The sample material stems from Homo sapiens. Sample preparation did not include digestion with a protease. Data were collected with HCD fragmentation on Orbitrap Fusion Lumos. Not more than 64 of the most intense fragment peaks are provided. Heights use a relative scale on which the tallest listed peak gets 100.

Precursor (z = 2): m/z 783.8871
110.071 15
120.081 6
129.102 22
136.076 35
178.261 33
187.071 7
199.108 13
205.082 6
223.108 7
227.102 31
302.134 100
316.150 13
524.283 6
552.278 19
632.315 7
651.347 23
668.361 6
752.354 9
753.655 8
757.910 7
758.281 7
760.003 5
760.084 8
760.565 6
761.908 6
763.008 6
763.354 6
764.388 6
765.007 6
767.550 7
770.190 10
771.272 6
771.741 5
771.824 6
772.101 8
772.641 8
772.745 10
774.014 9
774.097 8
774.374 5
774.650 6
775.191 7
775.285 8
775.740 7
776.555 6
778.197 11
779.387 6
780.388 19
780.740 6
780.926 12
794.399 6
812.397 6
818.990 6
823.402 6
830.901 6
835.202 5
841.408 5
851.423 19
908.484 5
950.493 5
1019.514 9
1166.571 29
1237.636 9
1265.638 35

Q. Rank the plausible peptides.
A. SDIVHVEKEEVPEG (99%)

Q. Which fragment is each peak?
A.
302.134 y3
1265.638 b11
1166.571 b10
651.347 b6
552.278 b5
780.388 b7
110.071 imm H
316.150 b3
1019.514 b9-H2O
1237.636 a11
187.071 y2-H2O
524.283 a5
205.082 y2
908.484 b8

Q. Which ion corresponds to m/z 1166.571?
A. m/z: 1166.571 | Ion: b10 | Description: the first 10 residues (SDIVHVEKEE), charge 1+